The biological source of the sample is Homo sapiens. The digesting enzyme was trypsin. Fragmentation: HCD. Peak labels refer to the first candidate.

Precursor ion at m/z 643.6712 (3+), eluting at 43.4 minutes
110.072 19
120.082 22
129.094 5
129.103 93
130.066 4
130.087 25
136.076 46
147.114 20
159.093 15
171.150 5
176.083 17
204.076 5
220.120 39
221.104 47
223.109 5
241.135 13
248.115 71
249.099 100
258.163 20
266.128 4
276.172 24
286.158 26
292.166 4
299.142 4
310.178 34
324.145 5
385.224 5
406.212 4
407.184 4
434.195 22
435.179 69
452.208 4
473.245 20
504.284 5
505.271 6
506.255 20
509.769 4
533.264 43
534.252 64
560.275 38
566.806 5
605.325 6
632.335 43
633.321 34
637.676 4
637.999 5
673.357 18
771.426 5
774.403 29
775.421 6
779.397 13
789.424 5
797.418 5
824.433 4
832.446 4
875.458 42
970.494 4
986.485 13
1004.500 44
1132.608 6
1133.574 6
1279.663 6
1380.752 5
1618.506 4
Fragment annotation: [(147.114, "y1 +K"), (310.178, "y2 +Y"), (473.245, "y3 +Y"), (560.275, "y4 +S"), (673.357, "y5 +L"), (774.403, "y6 +T"), (875.458, "y7 +T"), (1004.500, "y8 +E"), (1132.608, "y9 +K"), (566.806, "y9++"), (1279.663, "y10 +F"), (832.446, "y13++ +WVV"), (266.128, "b2 +QH"), (452.208, "b3 +W"), (797.418, "b6 +VVF"), (129.103, "y1-H2O"), (130.087, "y1-NH3"), (292.166, "y2-H2O"), (986.485, "y8-H2O"), (248.115, "b2-H2O"), (249.099, "b2-NH3"), (434.195, "b3-H2O"), (435.179, "b3-NH3"), (533.264, "b4-H2O"), (534.252, "b4-NH3"), (632.335, "b5-H2O"), (633.321, "b5-NH3"), (779.397, "b6-H2O"), (637.676, "precursor-H2O+++"), (637.999, "precursor-NH3+++"), (258.163, "WV-CO internal"), (276.172, "FK internal"), (286.158, "WV internal"), (324.145, "HW internal"), (385.224, "WVV internal"), (504.284, "VFKE internal"), (110.072, "immonium H"), (120.082, "immonium F"), (136.076, "immonium Y"), (159.093, "immonium W")]
Proposed peptide: QHWVVFKETTLSYYK
Estimated probability: 99%
Molecular formula: C93H133N21O24 | Calculated mass: 1927.9832 Da | Matched intensity: 83% | Protein match: Fermitin family homolog 3 (FERMT3, Q86UX7) | Location: 375-389 | Protein's organism: Homo sapiens | Observed mass: 1927.992 Da | Residues whose order the peaks leave open: Q1-H2